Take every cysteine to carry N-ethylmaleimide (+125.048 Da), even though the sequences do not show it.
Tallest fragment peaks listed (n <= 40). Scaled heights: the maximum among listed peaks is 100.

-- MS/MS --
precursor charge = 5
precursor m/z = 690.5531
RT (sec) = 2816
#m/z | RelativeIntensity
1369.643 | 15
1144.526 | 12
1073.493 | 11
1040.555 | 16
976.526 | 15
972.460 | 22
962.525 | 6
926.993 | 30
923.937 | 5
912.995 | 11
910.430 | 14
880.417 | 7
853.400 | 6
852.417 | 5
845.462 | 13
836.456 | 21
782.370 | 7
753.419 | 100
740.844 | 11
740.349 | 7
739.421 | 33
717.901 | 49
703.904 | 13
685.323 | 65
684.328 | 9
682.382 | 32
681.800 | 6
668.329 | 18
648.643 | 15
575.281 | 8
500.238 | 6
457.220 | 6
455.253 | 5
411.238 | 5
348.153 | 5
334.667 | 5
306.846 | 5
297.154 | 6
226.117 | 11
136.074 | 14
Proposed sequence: NRPLPSRPPPPPGAAPSYVQPQAYGANPAMHGR
ID confidence: firm, 99%
Alternatives: none in contention
Modifications: none
Mass error: -2.3 ppm
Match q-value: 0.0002
Observed mass: 3447.729 Da
Stretches of unproven order: N1-R7, P9-G13, P21-Q22, P28-A29, M30-R33
Fragment assignments: {"b15++": 753.419, "y13++": 685.323, "b14++": 717.901, "b13++": 682.382, "b18++": 926.993, "y18++": 972.460, "b17-H2O++": 836.456, "y6+": 668.329, "b20++": 1040.555, "b19++": 976.526, "y18+++": 648.643, "y13+": 1369.643, "imm Y": 136.074, "y9+": 910.430, "b17++": 845.462, "y11+": 1144.526, "y10+": 1073.493, "y14-NH3++": 740.844, "internal-QP": 226.117, "internal-PSYVQ": 575.281, "y16++": 880.417, "y7+": 782.370, "internal-PQA": 297.154, "y8+": 853.400, "y4+": 500.238, "y13+++": 457.220, "b7++": 411.238, "y6++": 334.667, "y17++": 923.937, "internal-PSY": 348.153, "b8+++": 306.846, "b13+++": 455.253}

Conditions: Organisms in this study: Yarrowia lipolytica and Rhodotorula toruloides. Sample details: strain: IFO0880; material: cells; method: label-free data-dependent acquisition, Orbitrap Fusion Lumos. The digestion used trypsin. The data were collected using HCD fragmentation.